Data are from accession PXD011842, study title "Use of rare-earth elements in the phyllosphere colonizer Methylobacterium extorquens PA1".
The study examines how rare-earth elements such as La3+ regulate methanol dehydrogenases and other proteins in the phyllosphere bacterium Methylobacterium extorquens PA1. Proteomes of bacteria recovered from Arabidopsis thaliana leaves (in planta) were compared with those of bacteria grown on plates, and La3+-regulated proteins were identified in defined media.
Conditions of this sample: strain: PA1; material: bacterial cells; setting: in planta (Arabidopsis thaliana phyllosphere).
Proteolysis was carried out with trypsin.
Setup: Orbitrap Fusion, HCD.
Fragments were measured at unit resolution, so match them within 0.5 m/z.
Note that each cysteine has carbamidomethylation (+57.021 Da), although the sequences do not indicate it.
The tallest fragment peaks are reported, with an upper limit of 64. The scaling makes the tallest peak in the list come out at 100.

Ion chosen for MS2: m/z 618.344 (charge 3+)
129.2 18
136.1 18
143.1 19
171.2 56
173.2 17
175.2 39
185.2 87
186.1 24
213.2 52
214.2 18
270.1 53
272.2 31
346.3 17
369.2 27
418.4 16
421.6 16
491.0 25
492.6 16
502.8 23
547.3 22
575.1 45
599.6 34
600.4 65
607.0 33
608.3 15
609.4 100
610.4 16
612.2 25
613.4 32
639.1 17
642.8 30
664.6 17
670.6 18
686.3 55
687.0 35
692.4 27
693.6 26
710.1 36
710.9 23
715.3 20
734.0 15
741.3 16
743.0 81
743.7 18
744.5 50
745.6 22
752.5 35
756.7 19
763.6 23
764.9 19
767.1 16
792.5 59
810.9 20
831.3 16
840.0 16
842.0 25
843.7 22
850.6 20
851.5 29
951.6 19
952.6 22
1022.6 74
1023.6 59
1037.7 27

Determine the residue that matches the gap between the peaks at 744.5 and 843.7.
Measured gap 99.2 versus residue mass 99.1: a match to valine (V).

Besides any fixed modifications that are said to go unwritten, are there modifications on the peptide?
No, there is none to report.

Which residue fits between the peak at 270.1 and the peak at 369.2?
The gap equals 99.1 and corresponds to valine (V), which has a residue mass of 99.1.

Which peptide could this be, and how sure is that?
{"GLVVISSCGHVGIVNSVR": 0.99}

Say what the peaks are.
| m/z | ion |
|---|---|
| 175.2 | y1 |
| 744.5 | y7 |
| 843.7 | y8 |
| 491.0 | y9²⁺ |
| 1037.7 | y10 |
| 642.8 | y12²⁺ |
| 686.3 | y13²⁺ |
| 743.0 | y14²⁺ |
| 792.5 | y15²⁺ |
| 842.0 | y16²⁺ |
| 171.2 | b2 |
| 270.1 | b3 |
| 369.2 | b4 |
| 840.0 | b17²⁺ |
| 734.0 | y14-H2O²⁺ |
| 143.1 | a2 |
| 599.6 | y11²⁺ or y17³⁺ |
| 745.6 | y7 M+1 |

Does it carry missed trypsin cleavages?
It has none.

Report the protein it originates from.
MBL fold metallo-hydrolase (KEC54_22185, A0AAX3WC88), residues 277 to 294; number of other genes with the same peptide: 1.

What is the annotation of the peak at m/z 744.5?
Identity of m/z 744.5: y7 - the last 7 residues (GIVNSVR), charge 1+.

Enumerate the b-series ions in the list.
b2, b3, b4 and b17.